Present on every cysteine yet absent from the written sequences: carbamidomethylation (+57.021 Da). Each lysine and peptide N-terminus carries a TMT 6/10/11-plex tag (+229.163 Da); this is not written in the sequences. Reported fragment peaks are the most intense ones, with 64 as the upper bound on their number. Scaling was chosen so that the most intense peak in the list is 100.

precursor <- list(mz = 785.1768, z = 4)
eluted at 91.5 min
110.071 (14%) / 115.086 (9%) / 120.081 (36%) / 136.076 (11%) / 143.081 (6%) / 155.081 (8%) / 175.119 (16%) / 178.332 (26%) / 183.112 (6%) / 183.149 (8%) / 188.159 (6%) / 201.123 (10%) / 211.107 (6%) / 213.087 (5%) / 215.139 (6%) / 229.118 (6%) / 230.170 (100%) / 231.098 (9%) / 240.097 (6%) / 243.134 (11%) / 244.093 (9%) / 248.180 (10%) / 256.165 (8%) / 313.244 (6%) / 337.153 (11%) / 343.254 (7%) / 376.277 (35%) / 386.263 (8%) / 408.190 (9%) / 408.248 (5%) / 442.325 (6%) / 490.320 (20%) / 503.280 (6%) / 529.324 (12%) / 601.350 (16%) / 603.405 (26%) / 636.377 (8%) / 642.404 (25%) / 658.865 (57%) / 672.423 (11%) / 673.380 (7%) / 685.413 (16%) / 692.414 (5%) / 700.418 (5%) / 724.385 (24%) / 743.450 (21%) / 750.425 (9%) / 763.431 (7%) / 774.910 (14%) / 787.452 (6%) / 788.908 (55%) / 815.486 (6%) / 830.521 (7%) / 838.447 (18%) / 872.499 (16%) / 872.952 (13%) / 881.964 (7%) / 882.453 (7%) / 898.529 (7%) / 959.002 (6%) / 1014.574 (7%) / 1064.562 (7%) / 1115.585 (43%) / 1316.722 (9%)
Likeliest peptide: RLFAQLAGDDMEVSATELMNILNK
Reliability: fairly high
Mods: only the fixed ones
Intensity explained: 48%
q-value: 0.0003
Protein match: Calpain small subunit 1 (CAPNS1, P04632)
Position in protein: 103-126
Residues the ladder does not order: R1-D9, A15-I21
Assigned peaks: 376.277 y1 | 490.320 y2 | 603.405 y3 | 601.350 b9++ | 1316.722 b10 | 658.865 b10++ | 724.385 b11++ | 788.908 b12++ | 838.447 b13++ | 881.964 b14++ | 529.324 y7-NH3++ | 872.952 b14-H2O++ | 959.002 b16-H2O++ | 244.093 int. AGD | 120.081 imm F | 230.170 cleaved tag

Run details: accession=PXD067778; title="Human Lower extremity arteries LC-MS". The biological material was derived from Homo sapiens. Sample conditions: material: lower extremity artery. Proteolytic enzyme: trypsin. Instrument: TripleTOF 5600, HCD.